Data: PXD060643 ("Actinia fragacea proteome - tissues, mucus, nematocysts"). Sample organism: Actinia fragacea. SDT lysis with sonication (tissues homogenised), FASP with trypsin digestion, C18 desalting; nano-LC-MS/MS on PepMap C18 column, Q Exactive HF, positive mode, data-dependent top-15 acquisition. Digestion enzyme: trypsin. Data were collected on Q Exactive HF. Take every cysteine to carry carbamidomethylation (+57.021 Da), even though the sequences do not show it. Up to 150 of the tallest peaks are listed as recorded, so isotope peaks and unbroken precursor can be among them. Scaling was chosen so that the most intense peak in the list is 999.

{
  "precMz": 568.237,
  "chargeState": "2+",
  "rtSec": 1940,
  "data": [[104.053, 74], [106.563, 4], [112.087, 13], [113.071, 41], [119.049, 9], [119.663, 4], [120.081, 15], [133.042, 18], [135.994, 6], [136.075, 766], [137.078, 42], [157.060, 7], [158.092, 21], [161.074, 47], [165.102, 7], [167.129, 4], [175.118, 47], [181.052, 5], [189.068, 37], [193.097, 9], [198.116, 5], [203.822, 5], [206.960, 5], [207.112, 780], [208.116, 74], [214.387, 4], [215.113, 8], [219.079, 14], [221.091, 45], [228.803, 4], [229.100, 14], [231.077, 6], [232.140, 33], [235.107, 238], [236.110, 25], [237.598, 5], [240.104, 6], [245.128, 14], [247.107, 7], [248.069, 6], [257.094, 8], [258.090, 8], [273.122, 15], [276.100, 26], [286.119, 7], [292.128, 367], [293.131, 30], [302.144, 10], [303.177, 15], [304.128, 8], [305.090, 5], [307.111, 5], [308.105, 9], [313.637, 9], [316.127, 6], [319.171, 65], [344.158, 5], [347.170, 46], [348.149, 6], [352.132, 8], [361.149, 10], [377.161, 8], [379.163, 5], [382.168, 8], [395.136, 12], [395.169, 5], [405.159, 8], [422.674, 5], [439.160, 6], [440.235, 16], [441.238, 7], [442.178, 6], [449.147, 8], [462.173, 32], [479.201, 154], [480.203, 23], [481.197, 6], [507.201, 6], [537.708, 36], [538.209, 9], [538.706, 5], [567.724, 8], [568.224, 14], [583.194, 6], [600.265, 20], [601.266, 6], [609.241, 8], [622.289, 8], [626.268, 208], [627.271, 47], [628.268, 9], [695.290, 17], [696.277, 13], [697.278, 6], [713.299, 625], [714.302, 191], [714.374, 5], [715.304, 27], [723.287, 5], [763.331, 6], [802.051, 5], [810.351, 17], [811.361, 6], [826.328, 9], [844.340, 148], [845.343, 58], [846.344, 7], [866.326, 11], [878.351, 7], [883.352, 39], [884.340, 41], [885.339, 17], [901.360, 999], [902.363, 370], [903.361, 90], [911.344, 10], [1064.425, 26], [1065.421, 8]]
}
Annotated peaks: immonium M = 104.05; immonium R-NH3 = 112.09; immonium F = 120.08; immonium C(cam) = 133.04; immonium Y = 136.08; immonium Y isotope = 137.08; y1-NH3 = 158.09; internal GM-CO = 161.07; y1 = 175.12; internal GM = 189.07; internal YG-CO = 193.10; a2 = 207.11; a2 isotope = 208.12; y2-NH3 = 215.11; internal MS = 219.08; internal YG = 221.09; y2 = 232.14; b2 = 235.11; b2 isotope = 236.11; internal CS = 248.07; internal GMS-H2O = 258.09; internal GMS = 276.10; b3 = 292.13; b3 isotope = 293.13; y3-NH3 = 302.14; internal CSG = 305.09; internal FC = 308.11; y5++ = 313.64; y3 = 319.17; y6-H2O++ = 348.15; internal YGM = 352.13; internal SFC = 395.14; b4-H2O = 405.16; y7++ = 422.67; internal YGMS = 439.16; y8-H2O++ = 442.18; y4-NH3 = 462.17; y4 = 479.20; y4 isotope = 480.20; y5-NH3 = 609.24; y5 = 626.27; y5 isotope = 627.27; y5 2nd isotope = 628.27; y6-H2O = 695.29; y6-NH3 = 696.28; y6-NH3 isotope = 697.28; y6 = 713.30; y6 isotope = 714.30; y6 2nd isotope = 715.30; y7-H2O = 826.33; y7 = 844.34; y7 isotope = 845.34; y7 2nd isotope = 846.34; y8-H2O = 883.35; y8-NH3 = 884.34; y8-NH3 isotope = 885.34; y8 = 901.36; y8 isotope = 902.36; y8 2nd isotope = 903.36; y9 = 1064.43; y9 isotope = 1065.42
Putative peptide: AYGMSFCSGR
Probability correct: 0.99
Modified residues: only the fixed ones
Elemental formula: C47H70N14O15S2
Calculated monoisotopic mass: 1134.4586 Da
Share of listed intensity explained: 92%
Backbone bonds with an ion: 9 of 9
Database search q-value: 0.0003
Precursor neutral mass: 1134.459 Da
Order not fixed by the main ion series: none